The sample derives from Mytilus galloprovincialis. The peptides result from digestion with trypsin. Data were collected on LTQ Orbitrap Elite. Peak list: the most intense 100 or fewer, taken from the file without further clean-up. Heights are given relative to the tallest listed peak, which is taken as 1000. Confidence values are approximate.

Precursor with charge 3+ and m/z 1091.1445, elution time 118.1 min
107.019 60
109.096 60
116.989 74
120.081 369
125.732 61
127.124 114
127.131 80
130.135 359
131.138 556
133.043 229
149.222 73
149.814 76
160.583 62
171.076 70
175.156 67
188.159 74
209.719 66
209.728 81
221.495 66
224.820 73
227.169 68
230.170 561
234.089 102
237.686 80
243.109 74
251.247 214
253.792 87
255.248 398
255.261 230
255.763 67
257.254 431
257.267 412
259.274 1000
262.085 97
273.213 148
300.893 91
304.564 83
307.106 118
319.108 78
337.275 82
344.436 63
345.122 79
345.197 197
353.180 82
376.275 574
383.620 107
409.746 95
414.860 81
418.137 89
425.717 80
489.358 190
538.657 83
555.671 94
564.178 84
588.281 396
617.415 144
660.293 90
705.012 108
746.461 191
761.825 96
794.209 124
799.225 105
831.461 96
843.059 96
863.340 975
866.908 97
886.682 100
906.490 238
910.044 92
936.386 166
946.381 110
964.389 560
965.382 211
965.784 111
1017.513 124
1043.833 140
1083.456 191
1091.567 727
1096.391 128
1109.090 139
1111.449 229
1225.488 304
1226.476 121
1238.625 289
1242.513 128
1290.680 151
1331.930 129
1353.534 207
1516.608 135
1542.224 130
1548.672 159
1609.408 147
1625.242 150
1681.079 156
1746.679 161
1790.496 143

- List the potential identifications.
  (+229.16)-DQDC(+57.02)DTFNQC(+57.02)GTC(+57.02)TTFGQC(+57.02)EQLK(+229.16)
Reliability: very high, 99%

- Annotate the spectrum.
  F immonium = 120.081, reporter = 127.124, reporter = 127.131, reporter = 130.135, reporter = 131.138, C(cam) immonium = 133.043, intact tag = 230.170, internal-C(+57.02)GT = 319.108, b1 = 345.197, y1 = 376.275, internal-QC(+57.02)E = 418.137, y2 = 489.358, b3 = 588.281, y3 = 617.415, y4 = 746.461, b5 = 863.340, y5 = 906.490, a6 = 936.386, b6-H2O = 946.381, b6 = 964.389, y6-NH3 = 1017.513, a7 = 1083.456, b7 = 1111.449, b8 = 1225.488, y8 = 1238.625, b9 = 1353.534

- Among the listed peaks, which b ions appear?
  b1, b3, b5, b6, b7, b8 and b9.

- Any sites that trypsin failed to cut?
  Zero missed sites.